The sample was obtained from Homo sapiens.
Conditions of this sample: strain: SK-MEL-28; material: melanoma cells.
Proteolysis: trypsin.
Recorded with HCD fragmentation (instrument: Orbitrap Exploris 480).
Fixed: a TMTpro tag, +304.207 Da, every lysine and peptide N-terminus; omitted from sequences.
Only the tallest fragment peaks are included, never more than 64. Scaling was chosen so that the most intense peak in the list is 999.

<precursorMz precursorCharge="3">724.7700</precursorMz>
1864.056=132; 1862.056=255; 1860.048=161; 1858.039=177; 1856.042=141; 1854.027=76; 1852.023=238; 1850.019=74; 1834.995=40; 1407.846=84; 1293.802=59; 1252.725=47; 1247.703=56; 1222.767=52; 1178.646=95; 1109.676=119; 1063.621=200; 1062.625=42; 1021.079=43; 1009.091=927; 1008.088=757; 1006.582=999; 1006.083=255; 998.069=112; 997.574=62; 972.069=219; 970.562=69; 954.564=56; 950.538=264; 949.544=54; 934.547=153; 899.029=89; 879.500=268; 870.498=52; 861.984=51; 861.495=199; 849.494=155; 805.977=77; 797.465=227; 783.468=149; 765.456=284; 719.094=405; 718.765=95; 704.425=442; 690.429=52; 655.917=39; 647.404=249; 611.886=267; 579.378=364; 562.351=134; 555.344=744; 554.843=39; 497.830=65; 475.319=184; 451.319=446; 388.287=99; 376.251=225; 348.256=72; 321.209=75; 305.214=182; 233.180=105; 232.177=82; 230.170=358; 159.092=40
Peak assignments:
  451.319 y(1)+
  579.378 y(2)+
  765.456 y(3)+
  879.500 y(4)+
  950.538 y(5)+
  1063.621 y(6)+
  1178.646 y(7)+
  805.977 y(8)++
  849.494 y(9)++
  899.029 y(10)++
  376.251 b(1)+
  475.319 b(2)+
  562.351 b(3)+
  497.830 b(4)++
  1109.676 b(5)+
  555.344 b(5)++
  1222.767 b(6)+
  611.886 b(6)++
  1293.802 b(7)+
  647.404 b(7)++
  1407.846 b(8)+
  704.425 b(8)++
  797.465 b(9)++
  861.495 b(10)++
  348.256 a(1)+
  718.765 prec-H2O+++
  719.094 prec-NH3+++
  159.092 imm W
  305.214 tag ion
Top candidate: AVSKDIANWQK
ID confidence: 99%
Calculated monoisotopic mass: 2171.2884 Da; Explained intensity: 49%; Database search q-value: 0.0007; Observed mass: 2171.288 Da; Specificity: one end was not made by the enzyme; Order not fixed by the main ion series: none